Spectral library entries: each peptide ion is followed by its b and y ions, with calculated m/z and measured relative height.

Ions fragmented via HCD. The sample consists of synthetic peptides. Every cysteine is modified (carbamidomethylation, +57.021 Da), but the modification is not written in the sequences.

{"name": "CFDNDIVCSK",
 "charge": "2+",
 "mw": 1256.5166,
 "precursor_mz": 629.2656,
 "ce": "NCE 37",
 "mz_values": [394.18, 493.24, 234.14, 147.11, 950.42, 606.33, 721.35, 308.11, 423.13, 835.40, 652.20],
 "intensity_values": [100, 48, 41, 26, 23, 20, 13, 12, 10, 4, 3],
 "assignment": ["y3", "y4", "y2", "y1", "y8", "y5", "y6", "b2", "b3", "y7", "b5"]}

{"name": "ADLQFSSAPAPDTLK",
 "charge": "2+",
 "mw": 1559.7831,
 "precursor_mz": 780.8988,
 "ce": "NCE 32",
 "mz_values": [300.16, 986.52, 741.41, 1133.58, 428.21, 575.28, 573.32, 147.11, 187.07, 812.45, 899.48, 820.38, 361.24, 662.31, 260.20, 749.35],
 "intensity_values": [100, 64, 56, 56, 55, 42, 42, 28, 28, 28, 25, 13, 12, 10, 10, 9],
 "assignment": ["b3", "y10", "y7", "y11", "b4", "b5", "y5", "y1", "b2", "y8", "y9", "b8", "y3", "b6", "y2", "b7"]}

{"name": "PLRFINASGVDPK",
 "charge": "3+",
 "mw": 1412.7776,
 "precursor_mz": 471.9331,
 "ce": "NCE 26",
 "mz_values": [244.17, 585.82, 371.22, 602.31, 602.33, 406.74, 515.28, 478.77, 147.11, 812.48, 450.26, 627.40, 741.44, 514.31, 956.53, 673.35, 658.87, 314.20, 367.25, 899.51, 528.30, 211.14, 787.39, 301.66, 257.66, 458.26, 337.18, 394.20, 1055.60, 1170.63, 184.13, 229.63],
 "intensity_values": [100, 22, 12, 9, 9, 8, 7, 6, 5, 5, 5, 5, 4, 4, 4, 3, 3, 3, 2, 2, 2, 1, 1, 1, 1, 1, 1, 1, 1, 1, 1, 1],
 "assignment": ["y2", "b11^2", "b6^2", "y6", "y11^2", "b7^2", "y5", "b9^2", "y1", "b7", "b8^2", "b5", "b6", "b4", "b9", "y7", "y12^2", "b5^2", "b3", "b8", "b10^2", "b2", "y8", "y6^2", "b4^2", "y4", "y7^2", "y8^2", "b10", "b11", "b3^2", "y4^2"]}

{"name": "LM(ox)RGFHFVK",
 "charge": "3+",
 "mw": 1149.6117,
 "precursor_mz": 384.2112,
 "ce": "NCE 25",
 "mz_values": [147.11, 519.27, 453.23, 379.69, 393.25, 502.76, 265.66, 246.18, 758.38, 621.32, 530.31, 197.13, 417.23],
 "intensity_values": [100, 74, 70, 57, 51, 26, 26, 23, 19, 17, 16, 15, 5],
 "assignment": ["y1", "y8^2", "b7^2", "b6^2", "y3", "b8^2", "y4^2", "y2", "b6", "b5", "y4", "y3^2", "b3"]}

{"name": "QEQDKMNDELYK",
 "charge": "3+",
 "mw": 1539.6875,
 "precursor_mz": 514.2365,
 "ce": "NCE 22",
 "mz_values": [578.27, 642.30, 781.37, 667.33, 520.76, 423.26, 552.30, 258.11, 706.82, 310.18, 147.11, 456.71, 391.19, 912.41, 697.80, 616.27, 495.20, 559.72],
 "intensity_values": [100, 88, 42, 40, 32, 30, 27, 23, 23, 19, 18, 15, 11, 9, 4, 3, 3, 3],
 "assignment": ["y9^2", "y10^2", "y6", "y5", "y8^2", "y3", "y4", "b2", "y11^2", "y2", "y1", "y7^2", "y6^2", "y7", "b11^2", "b10^2", "b8^2", "b9^2"]}

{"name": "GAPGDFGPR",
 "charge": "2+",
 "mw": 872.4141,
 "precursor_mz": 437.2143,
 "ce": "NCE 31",
 "mz_values": [373.19, 648.31, 476.26, 745.36, 591.29, 329.19, 129.07, 272.17, 175.12, 408.70, 283.14, 226.12],
 "intensity_values": [100, 51, 23, 19, 15, 7, 4, 2, 1, 1, 1, 1],
 "assignment": ["y7^2", "y6", "y4", "y7", "y5", "y3", "b2", "y2", "y1", "y8^2", "b4", "b3"]}

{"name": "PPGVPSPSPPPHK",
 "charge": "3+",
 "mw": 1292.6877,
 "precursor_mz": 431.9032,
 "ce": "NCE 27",
 "mz_values": [535.29, 575.33, 147.11, 478.28, 351.20, 288.17, 662.36, 380.21, 719.37, 381.22, 191.12],
 "intensity_values": [100, 84, 78, 65, 52, 47, 36, 33, 29, 19, 10],
 "assignment": ["b6", "y5", "y1", "y4", "b4", "y5^2", "y6", "y7^2", "b8", "y3", "y3^2"]}

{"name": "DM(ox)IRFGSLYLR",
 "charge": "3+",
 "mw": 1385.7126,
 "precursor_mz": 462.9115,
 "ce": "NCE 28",
 "mz_values": [562.83, 451.27, 636.35, 506.29, 288.20, 564.35, 263.07, 823.38, 175.12, 651.38, 708.40, 226.14, 532.25, 266.63, 855.47, 736.34, 282.68, 936.46, 412.19, 368.68, 679.32, 428.24, 340.17, 376.15, 468.73],
 "intensity_values": [100, 51, 42, 25, 14, 14, 11, 9, 9, 7, 5, 4, 4, 3, 3, 3, 3, 2, 2, 2, 1, 1, 1, 1, 1],
 "assignment": ["y9^2", "y3", "y10^2", "y8^2", "y2", "y4", "b2", "b7", "y1", "y5", "y6", "y3^2", "b4", "b4^2", "y7", "b6", "y4^2", "b8", "b7^2", "b6^2", "b5", "y7^2", "b5^2", "b3", "b8^2"]}

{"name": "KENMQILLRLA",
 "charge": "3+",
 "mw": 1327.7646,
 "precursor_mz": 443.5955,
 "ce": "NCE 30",
 "mz_values": [585.41, 472.32, 698.49, 631.29, 744.37, 503.23, 372.19, 359.24, 293.21, 316.15, 203.14, 258.14, 563.82, 826.55, 236.67, 857.45, 372.69, 349.75],
 "intensity_values": [100, 94, 34, 33, 21, 20, 17, 14, 9, 8, 3, 2, 2, 2, 1, 1, 1, 1],
 "assignment": ["y5", "y4", "y6", "b5", "b6", "b4", "b3", "y3", "y5^2", "b5^2", "y2", "b2", "b9^2", "y7", "y4^2", "b7", "b6^2", "y6^2"]}